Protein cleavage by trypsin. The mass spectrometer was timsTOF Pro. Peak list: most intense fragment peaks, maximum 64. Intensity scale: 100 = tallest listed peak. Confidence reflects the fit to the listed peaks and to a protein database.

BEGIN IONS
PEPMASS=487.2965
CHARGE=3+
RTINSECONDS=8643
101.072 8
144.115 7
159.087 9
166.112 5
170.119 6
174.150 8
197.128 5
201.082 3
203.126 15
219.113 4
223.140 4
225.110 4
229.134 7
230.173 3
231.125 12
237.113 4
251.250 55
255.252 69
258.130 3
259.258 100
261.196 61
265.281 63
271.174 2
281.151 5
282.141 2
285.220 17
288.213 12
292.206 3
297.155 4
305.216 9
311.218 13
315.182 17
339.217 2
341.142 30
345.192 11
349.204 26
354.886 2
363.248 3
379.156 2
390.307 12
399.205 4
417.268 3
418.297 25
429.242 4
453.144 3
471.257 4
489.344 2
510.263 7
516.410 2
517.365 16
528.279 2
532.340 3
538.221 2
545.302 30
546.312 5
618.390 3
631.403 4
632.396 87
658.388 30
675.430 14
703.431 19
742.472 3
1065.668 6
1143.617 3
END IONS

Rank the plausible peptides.
[+304.2071]-LVDAVLGAEIR
Estimated confidence: high, 99%

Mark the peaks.
632.396 b3; 658.388 y6; 545.302 y5; 418.297 b1; 703.431 b4; 517.365 b2; 675.430 a4; 390.307 a1; 305.216 tag ion; 471.257 y4-17; 528.279 y5-17; 271.174 y2-17

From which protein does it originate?
Protein deacetylase HDAC6 (H671_xg20670, A0A061HX70), residues 193 to 203; number of other genes with the same peptide: 1.

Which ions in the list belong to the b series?
b1, b2, b3 and b4.